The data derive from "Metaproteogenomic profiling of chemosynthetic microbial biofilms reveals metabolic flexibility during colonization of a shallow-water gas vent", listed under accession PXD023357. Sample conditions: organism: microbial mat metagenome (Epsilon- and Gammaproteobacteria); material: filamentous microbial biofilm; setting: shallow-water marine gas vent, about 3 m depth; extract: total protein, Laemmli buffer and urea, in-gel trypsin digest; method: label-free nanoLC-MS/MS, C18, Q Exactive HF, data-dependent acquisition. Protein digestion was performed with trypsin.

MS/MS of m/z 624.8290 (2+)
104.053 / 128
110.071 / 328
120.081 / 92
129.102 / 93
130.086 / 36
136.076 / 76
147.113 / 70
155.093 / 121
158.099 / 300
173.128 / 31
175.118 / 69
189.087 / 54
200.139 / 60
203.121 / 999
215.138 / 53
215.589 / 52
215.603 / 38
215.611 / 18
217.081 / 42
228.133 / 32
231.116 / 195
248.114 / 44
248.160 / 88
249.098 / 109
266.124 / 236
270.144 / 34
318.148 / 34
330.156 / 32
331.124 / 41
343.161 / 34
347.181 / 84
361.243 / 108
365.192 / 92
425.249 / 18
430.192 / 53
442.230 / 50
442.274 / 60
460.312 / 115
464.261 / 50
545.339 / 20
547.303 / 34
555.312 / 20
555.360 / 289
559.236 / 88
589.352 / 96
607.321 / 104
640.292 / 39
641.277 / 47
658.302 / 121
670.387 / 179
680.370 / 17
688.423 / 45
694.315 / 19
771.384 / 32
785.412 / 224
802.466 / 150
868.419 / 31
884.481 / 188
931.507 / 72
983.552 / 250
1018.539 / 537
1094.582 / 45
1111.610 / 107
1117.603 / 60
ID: MVSENVEVITK
P(correct): 99%
Mods: none | Chemical formula: C53H93N13O19S | Backbone bonds with an ion: 10 of 10 | Observed mass: 1247.643 Da
Matched peaks:
ion	m/z
y1+	147.113
y2+	248.160
y3+	361.243
y4+	460.312
y5+	589.352
y6+	688.423
y7+	802.466
y8+	931.507
y9+	1018.539
y10+	1117.603
b2+	231.116
b3+	318.148
y1-H2O+	129.102
y1-NH3+	130.086
a2+	203.121
internal-SEN	331.124
internal-ENV	343.161
internal-VSEN	430.192
internal-NVEV	442.230
Imm-M	104.053